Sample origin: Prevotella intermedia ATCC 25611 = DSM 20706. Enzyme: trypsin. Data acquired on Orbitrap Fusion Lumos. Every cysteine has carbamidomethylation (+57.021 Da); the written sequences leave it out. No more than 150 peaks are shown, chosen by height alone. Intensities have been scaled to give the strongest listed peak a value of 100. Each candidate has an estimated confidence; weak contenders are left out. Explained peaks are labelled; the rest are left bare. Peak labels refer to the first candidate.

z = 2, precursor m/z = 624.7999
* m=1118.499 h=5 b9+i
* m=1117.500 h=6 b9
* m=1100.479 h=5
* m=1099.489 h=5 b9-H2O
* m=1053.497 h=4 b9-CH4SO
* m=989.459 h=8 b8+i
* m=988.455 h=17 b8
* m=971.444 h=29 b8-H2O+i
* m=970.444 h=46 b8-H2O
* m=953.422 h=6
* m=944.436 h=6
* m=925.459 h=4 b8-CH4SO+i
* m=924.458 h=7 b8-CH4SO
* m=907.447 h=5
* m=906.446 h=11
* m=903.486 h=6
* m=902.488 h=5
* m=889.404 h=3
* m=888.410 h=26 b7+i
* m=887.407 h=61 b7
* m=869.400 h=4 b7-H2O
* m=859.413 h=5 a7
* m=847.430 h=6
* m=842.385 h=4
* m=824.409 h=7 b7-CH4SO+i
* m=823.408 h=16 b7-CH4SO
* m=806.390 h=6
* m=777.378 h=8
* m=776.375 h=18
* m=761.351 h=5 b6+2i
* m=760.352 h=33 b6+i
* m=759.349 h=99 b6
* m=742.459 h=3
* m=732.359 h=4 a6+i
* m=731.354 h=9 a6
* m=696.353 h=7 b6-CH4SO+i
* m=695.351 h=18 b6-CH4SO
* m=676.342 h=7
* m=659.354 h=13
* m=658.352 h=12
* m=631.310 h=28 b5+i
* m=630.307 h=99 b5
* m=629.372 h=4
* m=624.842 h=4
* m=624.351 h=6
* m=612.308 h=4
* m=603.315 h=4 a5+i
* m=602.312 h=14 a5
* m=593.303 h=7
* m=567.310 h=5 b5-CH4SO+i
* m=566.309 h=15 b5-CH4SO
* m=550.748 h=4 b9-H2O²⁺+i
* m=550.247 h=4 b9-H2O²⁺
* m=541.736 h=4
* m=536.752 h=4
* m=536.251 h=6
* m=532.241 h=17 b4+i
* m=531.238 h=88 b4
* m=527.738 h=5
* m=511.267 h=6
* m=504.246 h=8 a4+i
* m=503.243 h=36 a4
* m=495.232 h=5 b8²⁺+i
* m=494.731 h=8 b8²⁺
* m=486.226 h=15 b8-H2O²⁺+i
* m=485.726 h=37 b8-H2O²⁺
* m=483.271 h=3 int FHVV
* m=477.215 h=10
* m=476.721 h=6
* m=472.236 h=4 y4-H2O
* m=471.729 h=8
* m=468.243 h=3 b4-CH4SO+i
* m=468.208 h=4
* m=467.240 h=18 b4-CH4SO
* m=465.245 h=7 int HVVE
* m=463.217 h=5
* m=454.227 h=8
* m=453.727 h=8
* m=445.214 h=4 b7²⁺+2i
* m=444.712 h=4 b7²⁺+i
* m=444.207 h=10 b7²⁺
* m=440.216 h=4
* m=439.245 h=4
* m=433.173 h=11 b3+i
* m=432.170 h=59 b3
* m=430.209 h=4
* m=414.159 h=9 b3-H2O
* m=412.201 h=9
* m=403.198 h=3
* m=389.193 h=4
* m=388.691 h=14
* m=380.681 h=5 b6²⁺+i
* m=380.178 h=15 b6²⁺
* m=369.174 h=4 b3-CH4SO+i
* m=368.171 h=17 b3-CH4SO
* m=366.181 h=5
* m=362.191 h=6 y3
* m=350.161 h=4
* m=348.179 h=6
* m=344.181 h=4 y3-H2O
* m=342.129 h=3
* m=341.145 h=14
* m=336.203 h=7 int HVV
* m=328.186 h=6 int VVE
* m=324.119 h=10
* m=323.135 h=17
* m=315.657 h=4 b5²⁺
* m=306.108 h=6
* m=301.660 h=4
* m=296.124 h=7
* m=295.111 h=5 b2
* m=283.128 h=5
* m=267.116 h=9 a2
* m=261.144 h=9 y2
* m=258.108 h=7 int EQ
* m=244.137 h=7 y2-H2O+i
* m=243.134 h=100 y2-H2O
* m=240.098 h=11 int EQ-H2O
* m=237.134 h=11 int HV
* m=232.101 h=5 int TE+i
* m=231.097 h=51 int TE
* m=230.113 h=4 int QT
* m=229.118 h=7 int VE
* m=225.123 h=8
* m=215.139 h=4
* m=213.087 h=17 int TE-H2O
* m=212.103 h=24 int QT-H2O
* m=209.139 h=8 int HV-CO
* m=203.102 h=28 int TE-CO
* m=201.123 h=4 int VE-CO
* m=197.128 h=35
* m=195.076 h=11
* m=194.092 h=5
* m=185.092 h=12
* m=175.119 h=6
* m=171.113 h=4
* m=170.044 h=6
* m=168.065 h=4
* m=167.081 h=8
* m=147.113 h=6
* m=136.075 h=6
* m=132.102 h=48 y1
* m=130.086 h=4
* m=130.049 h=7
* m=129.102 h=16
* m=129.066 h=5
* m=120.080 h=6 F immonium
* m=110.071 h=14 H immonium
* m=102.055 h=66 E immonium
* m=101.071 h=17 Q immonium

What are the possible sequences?
M(+15.99)FHVVEQTEL [confident, 99%]

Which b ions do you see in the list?
b2, b3, b4, b5, b6, b7, b8 and b9.

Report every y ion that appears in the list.
y1, y2 and y3.

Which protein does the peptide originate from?
Uncharacterized protein (D2S45_01195, A0A3R7VXC6), residues 144 to 153.

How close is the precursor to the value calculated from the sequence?
Calculation gives m/z 624.8001, hence an error of -0.3 ppm.